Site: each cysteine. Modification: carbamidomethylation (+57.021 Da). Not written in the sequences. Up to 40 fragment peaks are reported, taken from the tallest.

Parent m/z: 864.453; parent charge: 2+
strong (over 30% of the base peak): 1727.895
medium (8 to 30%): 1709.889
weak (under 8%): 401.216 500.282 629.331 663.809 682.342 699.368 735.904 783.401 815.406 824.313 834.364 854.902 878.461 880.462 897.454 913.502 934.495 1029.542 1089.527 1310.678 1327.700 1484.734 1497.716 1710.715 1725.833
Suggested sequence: QELNK[hydroxyisobutyryl]TIWEVPER (likely, 80%)
Precursor neutral mass: 1726.891 Da
Fragment annotation:
y3	401.216
y4	500.282
y5	629.331
y6	815.406
y8	1029.542
y11++	735.904
b5	699.368
b7	913.502
b10	1327.700
b5-NH3	682.342
b10-NH3	1310.678
prec	1727.895

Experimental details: organism=Mus musculus. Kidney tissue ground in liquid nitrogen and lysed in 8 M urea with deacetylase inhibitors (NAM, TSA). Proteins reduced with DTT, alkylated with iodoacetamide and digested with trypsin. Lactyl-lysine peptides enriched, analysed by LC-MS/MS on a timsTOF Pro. Sample conditions: material: kidney. enzyme=trypsin. Instrument | timsTOF Pro. Processing: isotope clusters collapsed and converted to charge 1; other peaks left as measured.